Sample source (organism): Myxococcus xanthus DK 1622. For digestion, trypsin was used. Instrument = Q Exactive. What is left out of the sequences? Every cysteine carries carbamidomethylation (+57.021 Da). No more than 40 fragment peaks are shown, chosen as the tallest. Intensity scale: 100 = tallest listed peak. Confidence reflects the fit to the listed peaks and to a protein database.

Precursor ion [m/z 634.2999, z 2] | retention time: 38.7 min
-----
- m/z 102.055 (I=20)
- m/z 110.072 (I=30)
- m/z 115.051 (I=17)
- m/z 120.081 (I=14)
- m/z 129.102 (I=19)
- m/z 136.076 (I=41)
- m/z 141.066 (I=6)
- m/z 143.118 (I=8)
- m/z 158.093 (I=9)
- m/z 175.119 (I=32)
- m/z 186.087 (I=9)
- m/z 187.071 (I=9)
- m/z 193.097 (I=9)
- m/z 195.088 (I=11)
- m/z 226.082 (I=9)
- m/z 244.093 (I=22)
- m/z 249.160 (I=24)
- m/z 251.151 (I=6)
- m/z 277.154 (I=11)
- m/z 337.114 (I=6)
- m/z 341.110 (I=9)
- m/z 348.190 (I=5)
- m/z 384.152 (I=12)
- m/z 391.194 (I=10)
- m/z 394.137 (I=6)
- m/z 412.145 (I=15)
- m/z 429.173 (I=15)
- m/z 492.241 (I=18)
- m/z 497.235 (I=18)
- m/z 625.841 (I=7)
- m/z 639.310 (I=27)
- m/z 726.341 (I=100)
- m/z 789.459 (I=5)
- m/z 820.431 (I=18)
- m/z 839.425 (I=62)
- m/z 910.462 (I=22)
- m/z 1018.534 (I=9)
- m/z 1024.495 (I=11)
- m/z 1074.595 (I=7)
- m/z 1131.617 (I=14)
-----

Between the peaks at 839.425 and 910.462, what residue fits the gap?
The distance between the peaks is 71.037, which fits the residue mass of alanine (A), 71.037.

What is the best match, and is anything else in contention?
* GGENALSFTSER - 99%

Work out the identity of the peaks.
726.341 y6
839.425 y7
175.119 y1
639.310 y5
244.093 b3
910.462 y8
102.055 immonium E
492.241 y4
115.051 b2
412.145 b5-NH3
429.173 b5
120.081 immonium F
391.194 y3
187.071 int(GE)
341.110 b4-NH3
226.082 b3-H2O
158.093 y1-NH3
186.087 int(NA)
348.190 int(LSF)

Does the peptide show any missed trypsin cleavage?
None.